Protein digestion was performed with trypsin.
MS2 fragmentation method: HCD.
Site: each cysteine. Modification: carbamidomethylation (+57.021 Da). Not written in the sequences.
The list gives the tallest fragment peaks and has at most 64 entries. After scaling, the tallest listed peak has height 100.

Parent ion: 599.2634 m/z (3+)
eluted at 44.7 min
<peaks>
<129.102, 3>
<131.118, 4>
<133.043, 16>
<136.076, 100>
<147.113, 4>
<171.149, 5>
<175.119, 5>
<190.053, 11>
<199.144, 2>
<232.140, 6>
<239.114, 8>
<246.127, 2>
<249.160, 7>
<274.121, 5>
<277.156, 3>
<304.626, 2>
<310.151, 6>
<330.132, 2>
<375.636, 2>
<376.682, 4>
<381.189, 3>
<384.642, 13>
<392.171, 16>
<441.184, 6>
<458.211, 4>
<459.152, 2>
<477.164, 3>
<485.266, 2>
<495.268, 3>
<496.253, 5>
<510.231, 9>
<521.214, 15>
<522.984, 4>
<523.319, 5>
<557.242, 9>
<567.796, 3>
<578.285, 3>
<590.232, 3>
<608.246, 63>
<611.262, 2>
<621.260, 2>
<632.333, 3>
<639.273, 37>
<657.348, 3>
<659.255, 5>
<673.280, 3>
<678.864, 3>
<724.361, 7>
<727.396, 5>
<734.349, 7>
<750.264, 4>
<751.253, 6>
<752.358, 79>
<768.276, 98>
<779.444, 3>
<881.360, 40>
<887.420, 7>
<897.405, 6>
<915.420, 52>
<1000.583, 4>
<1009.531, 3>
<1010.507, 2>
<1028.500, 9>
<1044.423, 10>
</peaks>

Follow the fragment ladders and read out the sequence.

Precursor m/z = 599.2634, charge = 3+, neutral mass = 1794.768 Da.

y series, C-terminal residue first, counted from water plus a proton (19.018):
y1 175.119: +156.101 = R
y2 232.140: +57.021 = G
y3 392.171: +160.031 = C(+57.02)
y4 521.214: +129.043 = E
y5 608.246: +87.032 = S
y6 768.276: +160.030 = C(+57.02)
y7 881.360: +113.084 = L/I
y8 1044.423: +163.063 = Y
Going from the last y ion to the whole peptide (MH+): 751.35 = an unassigned stretch

We read the b series from the N-terminus, starting from a proton (1.007):
b2 239.114: +238.107 = a gap that could be H + T
b3 310.151: +71.037 = A
b4 381.189: +71.038 = A
b5 510.231: +129.042 = E
b6 639.273: +129.042 = E
b7 752.358: +113.085 = L/I
b8 915.420: +163.062 = Y
b9 1028.500: +113.080 = L/I

What the steps support is (238.107 Da)AAEELYLCSECGR; they leave the rest open. L is written for L/I.

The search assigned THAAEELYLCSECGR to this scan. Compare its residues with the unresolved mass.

238.107 = TH (calculated 238.107)
Whole peptide: calculated 1794.767 Da, measured 1794.768.

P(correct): 99%
Fragment matches: 133.043 C(cam) immonium | 136.076 Y immonium | 175.119 y1 | 232.140 y2 | 239.114 b2 | 246.127 int. LC-CO | 249.160 int. LY-CO | 274.121 int. LC | 277.156 int. LY | 304.626 y5++ | 310.151 b3 | 330.132 int. AEE | 375.636 y6-H2O++ | 376.682 b7++ | 381.189 b4 | 384.642 y6++ | 392.171 y3 | 441.184 y7++ | 458.211 b8++ | 510.231 b5 | 521.214 y4 | 590.232 y5-H2O | 608.246 y5 | 621.260 b6-H2O | 639.273 b6 | 724.361 a7 | 734.349 b7-H2O | 750.264 y6-H2O | 751.253 y6-NH3 | 752.358 b7 | 768.276 y6 | 881.360 y7 | 887.420 a8 | 897.405 b8-H2O | 915.420 b8 | 1028.500 b9 | 1044.423 y8